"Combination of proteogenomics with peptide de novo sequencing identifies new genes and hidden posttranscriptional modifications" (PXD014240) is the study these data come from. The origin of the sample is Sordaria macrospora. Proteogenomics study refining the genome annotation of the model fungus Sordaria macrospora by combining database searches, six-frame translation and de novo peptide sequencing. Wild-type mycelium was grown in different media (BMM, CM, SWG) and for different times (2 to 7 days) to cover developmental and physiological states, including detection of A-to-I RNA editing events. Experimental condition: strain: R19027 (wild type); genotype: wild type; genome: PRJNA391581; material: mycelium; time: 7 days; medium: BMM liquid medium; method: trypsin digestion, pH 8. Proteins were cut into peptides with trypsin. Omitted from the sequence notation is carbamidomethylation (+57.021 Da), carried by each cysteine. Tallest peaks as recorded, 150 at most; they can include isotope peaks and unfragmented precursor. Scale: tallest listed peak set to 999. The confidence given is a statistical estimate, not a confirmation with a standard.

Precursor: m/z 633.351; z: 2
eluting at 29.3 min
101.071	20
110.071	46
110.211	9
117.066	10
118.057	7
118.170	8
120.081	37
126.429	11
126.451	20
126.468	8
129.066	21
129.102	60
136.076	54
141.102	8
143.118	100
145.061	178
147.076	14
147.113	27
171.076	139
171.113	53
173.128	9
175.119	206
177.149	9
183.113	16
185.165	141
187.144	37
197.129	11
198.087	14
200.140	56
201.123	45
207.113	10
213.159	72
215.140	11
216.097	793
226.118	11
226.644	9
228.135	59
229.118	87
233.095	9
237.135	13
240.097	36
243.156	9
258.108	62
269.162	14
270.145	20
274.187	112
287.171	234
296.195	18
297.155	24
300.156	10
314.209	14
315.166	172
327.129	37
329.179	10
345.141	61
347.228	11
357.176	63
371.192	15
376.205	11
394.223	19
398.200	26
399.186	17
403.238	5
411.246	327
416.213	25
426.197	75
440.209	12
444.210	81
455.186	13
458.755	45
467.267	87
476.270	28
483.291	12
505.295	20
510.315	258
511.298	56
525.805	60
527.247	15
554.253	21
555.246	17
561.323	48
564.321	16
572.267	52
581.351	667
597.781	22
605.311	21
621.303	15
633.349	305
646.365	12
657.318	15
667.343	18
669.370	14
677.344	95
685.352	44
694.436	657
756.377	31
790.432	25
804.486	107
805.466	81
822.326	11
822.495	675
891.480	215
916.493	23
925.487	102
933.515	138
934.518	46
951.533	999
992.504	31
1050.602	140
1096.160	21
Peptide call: SGAVEQLAVHVR
Probability correct: 99%
Mods: none
Explained intensity: 76%
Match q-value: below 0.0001
Protein match: Signal recognition particle receptor subunit alpha homolog (SMACR_01309, A0A8S8ZUT1)
Position in protein: 487-498
Protein's organism: Sordaria macrospora
Residues the ladder does not order: S1-G2
Assignments: 175.12 = y1+, 274.19 = y2+, 411.25 = y3+, 510.32 = y4+, 581.35 = y5+, 694.44 = y6+, 822.50 = y7+, 951.53 = y8+, 476.27 = y8++, 1050.60 = y9+, 525.81 = y9++, 561.32 = y10++, 145.06 = b2+, 216.10 = b3+, 315.17 = b4+, 444.21 = b5+, 572.27 = b6+, 685.35 = b7+, 394.22 = y3-NH3+, 564.32 = y5-NH3+, 805.47 = y7-NH3+, 403.24 = y7-NH3++, 467.27 = y8-H2O++, 198.09 = b3-H2O+, 297.16 = b4-H2O+, 426.20 = b5-H2O+, 554.25 = b6-H2O+, 667.34 = b7-H2O+, 117.07 = a2+, 287.17 = a4+, 416.21 = a5+, 633.35 = prec++, 129.07 = int GA, 143.12 = int AV-CO, 171.11 = int AV, 201.12 = int VE-CO, 228.14 = int GAV, 229.12 = int VE, 237.14 = int VH, 240.10 = int EQ-H2O, 258.11 = int EQ, 300.16 = int AVE, 357.18 = int VEQ, 371.19 = int EQL, 101.07 = Imm-Q, 110.07 = Imm-H